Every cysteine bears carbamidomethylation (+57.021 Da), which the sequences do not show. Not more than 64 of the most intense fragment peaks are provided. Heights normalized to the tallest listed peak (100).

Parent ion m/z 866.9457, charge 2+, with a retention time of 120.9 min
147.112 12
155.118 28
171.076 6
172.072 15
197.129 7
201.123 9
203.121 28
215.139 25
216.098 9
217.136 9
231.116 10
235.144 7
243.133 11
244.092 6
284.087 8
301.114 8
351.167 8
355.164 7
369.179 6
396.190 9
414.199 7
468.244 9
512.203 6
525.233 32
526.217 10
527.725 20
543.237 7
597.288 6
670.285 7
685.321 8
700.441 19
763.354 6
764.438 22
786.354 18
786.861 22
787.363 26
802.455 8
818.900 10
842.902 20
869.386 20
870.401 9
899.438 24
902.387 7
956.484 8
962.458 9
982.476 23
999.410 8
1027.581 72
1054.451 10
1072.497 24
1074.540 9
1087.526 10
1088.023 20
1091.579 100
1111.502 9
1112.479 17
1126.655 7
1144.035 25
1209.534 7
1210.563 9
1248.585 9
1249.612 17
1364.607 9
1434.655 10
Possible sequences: {"ELGNEVPTEPM(+15.99)IFLK": 0.90}
Modified residues: oxidation on M11; Chemical formula: C78H125N17O25S; Calculated mass: 1731.8753 Da; Mass error: +0.9 ppm; From protein: Fumarylacetoacetase-like C-terminal domain-containing protein (B9G79_12510, A0A1Z3NA27); Residues: 18-32; Protein's organism: Bdellovibrio bacteriovorus; Neutral mass: 1731.877 Da; Order taken from the database: E1-L2, G3-N4, P7-E9, P10-L14
Fragment annotation:
147.11: y1
764.44: y6
1091.58: y9
243.13: b2
414.20: b4
543.24: b5
700.44: y6-CH4SO
1027.58: y9-CH4SO
1074.54: y9-NH3
1126.66: y10-CH4SO
396.19: b4-H2O
525.23: b5-H2O
526.22: b5-NH3
215.14: a2
301.11: internal GNE
685.32: internal PTEPM(+15.99)I

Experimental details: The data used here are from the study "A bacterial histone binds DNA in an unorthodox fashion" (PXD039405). Conditions of this sample: organism: Bdellovibrio bacteriovorus; material: cells; extract: whole cell extract; method: Q Exactive, HCD, 120 min gradient. Digest: trypsin. The fragmentation method was HCD.